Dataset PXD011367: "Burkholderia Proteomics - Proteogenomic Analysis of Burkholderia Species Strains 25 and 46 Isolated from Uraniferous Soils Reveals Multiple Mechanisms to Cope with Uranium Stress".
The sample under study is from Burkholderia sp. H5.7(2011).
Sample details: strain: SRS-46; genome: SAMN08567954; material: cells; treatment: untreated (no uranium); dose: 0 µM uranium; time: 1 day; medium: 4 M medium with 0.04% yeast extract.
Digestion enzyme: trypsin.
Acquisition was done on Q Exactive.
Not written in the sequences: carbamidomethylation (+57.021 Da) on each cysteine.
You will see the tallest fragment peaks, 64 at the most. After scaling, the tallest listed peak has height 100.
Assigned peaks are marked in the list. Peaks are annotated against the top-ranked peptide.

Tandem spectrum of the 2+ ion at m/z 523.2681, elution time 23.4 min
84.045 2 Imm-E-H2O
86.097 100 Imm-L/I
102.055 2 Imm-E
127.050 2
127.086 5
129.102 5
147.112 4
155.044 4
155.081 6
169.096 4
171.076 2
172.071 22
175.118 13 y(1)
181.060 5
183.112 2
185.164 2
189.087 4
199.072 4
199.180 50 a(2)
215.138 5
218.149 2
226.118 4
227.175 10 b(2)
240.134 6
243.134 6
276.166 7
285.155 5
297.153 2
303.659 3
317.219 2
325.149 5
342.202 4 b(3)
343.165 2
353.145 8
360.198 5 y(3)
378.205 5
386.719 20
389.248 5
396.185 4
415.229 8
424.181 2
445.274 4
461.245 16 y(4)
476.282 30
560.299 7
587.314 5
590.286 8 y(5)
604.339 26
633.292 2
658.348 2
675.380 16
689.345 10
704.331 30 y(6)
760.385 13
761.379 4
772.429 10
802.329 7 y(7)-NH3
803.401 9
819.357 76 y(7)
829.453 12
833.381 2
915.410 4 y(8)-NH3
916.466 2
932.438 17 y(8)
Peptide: LIDNETNAR [50%]; alternatively LLDNETNAR [50%]
Further peaks fit a co-eluting peptide: ESGPAQSLTR (2+, m/z 523.27): 276.17 y(2), 389.25 y(3), 476.28 y(4), 604.34 y(5), 675.38 y(6), 772.43 y(7), 829.45 y(8)